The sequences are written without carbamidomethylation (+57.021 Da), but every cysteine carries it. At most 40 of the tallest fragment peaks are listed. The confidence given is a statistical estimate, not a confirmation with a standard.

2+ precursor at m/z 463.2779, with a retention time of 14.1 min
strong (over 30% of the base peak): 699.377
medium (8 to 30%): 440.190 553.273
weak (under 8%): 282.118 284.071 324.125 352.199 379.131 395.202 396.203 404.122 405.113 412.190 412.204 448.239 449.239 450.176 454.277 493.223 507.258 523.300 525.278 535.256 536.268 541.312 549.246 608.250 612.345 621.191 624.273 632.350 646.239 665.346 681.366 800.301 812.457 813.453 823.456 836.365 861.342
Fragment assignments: 454.28 is y(4); 541.31 is y(5) +S; 612.35 is y(6) +A; 699.38 is y(7) +S; 812.46 is y(8) +I; 523.30 is y(5)-H2O; 681.37 is y(7)-H2O; 282.12 is int SGH; 395.20 is int SGHI
What it could be: {"LISASGHIK": "confident"}
Mods: none | Elemental formula: C41H72N12O12 | Precursor mass error: +2.1 ppm | Explained intensity: 58% | Observed mass: 924.541 Da

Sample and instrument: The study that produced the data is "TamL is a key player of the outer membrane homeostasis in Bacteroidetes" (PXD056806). The sample derives from Flavobacterium johnsoniae. The study asks what the TamA-like lipoprotein TamL does in the Bacteroidota Flavobacterium johnsoniae, using an IPTG-controlled TamL depletion strain. Cells were grown with IPTG (TamL expressed) or without it (TamL depleted), and outer membrane fractions and outer membrane vesicles were compared by label-free proteomics, with lipidomics and pull-downs as further analyses. Sample details: medium: CYE medium. The protein sample was treated with trypsin for digestion. Data acquired on timsTOF Pro.